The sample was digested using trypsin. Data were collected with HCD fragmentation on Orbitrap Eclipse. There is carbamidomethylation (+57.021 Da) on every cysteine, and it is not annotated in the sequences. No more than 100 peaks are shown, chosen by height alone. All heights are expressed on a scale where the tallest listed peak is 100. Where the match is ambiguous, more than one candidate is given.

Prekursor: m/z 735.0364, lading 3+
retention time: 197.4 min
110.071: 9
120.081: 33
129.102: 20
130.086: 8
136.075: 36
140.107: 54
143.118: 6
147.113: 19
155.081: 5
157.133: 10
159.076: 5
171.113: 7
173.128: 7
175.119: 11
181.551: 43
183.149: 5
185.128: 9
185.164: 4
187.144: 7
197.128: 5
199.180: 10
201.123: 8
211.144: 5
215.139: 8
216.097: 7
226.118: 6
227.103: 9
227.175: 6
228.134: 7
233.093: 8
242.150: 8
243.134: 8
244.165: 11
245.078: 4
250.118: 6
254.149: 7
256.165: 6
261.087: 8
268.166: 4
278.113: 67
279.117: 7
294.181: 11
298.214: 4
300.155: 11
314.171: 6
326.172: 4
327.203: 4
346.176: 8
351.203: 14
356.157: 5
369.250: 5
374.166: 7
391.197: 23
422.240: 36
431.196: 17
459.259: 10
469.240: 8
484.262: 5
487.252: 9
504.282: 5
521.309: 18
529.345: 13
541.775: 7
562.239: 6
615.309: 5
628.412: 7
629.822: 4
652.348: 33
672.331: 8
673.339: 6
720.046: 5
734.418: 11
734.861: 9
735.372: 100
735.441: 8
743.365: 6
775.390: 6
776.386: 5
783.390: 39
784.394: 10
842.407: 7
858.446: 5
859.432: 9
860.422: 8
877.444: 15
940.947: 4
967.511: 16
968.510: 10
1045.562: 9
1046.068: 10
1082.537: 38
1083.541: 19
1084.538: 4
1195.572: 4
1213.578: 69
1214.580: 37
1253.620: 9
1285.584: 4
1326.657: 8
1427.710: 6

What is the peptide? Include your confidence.
YNILGTNTIMDK[Propionyl]MMVAGFK (confidence 0.90)

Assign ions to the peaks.
ion	m/z
y10+	1213.578
b2+	278.113
y7+	783.390
y9+	1082.537
y10+ 13C	1214.580
Y immonium	136.075
y4+	422.240
y6+	652.348
F immonium	120.081
b3+	391.197
y1-H2O+	129.102
y1+	147.113
y9+ 13C	1083.541
y5+	521.309
internal-MDK[Propionyl]	431.196
y8+	967.511
b8+	877.444
y3+	351.203
internal-DK[Propionyl]	300.155
y2+	294.181
internal-IL-CO	199.180
y8+ 13C	968.510
y7+ 13C	784.394
b4-NH3+	487.252
b8-H2O+	859.432
b2-NH3+	261.087
b8-NH3+	860.422
y11+	1326.657
y1-NH3+	130.086
internal-TI	215.139
b2+ 13C	279.117
internal-LG	171.113
internal-TN	216.097
internal-GTNT	374.166
internal-TI-CO	187.144
internal-NI	228.134
y9++	541.775
y12+	1427.710
internal-IL	227.175
internal-MDK[Propionyl]M	562.239
internal-LG-CO	143.118
a2+	250.118
y8++	484.262
internal-TI-H2O	197.128
b4+	504.282
internal-GT	159.076
y10-H2O+	1195.572
y9+ 13C2	1084.538